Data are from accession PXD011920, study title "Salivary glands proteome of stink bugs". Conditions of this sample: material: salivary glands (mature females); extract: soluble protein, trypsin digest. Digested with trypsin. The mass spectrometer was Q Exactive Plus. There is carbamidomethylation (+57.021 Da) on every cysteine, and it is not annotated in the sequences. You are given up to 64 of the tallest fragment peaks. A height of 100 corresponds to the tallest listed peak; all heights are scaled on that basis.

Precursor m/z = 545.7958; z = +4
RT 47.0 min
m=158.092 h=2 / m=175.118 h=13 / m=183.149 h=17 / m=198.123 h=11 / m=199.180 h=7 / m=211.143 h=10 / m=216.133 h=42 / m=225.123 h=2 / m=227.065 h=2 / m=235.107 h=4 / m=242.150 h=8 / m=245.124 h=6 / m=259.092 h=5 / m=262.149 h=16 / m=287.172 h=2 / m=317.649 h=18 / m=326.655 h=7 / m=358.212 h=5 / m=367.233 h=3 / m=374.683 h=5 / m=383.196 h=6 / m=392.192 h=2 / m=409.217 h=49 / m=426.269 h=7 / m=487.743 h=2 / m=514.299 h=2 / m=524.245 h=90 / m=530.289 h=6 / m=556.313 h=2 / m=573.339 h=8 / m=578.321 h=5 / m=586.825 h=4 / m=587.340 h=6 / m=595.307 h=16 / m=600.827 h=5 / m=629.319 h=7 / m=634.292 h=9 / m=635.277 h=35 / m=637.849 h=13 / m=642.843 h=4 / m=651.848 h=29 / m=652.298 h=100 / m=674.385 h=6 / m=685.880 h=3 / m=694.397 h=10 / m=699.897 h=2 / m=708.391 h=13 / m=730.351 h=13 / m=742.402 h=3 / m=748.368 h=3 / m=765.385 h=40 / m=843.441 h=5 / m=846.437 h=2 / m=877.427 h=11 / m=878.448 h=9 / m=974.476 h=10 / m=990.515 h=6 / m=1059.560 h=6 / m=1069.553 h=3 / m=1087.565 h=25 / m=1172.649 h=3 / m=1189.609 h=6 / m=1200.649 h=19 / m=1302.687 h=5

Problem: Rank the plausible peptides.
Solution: SKPIFTKEEELLLQDFSR
Chance of being right: 99%
Runners-up: n/a

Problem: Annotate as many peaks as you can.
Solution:
ion	m/z
y5	652.298
y4	524.245
y3	409.217
b2	216.133
y6	765.385
y5-NH3	635.277
b11 2+	651.848
y5-H2O 2+	317.649
internal PI-CO	183.149
b10 2+	595.307
y2	262.149
b12 2+	708.391
y1	175.118
b2-H2O	198.123
internal PI	211.143
y5-H2O	634.292
b5	573.339
internal LQ	242.150
b4	426.269
y5 2+	326.655
y2-NH3	245.124
y6 2+	383.196
b10	1189.609
b6	674.385
internal PIF	358.212
b11	1302.687
internal EE	259.092
y6-NH3 2+	374.683
b11-H2O 2+	642.843
internal FS	235.107
b5-NH3	556.313
y1-NH3	158.092
y3-NH3	392.192
b5 2+	287.172

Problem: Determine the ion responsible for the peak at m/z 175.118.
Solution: m/z 175.118 is y1: the last residue (R), charge 1+.

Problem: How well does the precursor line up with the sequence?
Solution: The calculated m/z comes out at 545.7954, for an error of +0.7 ppm.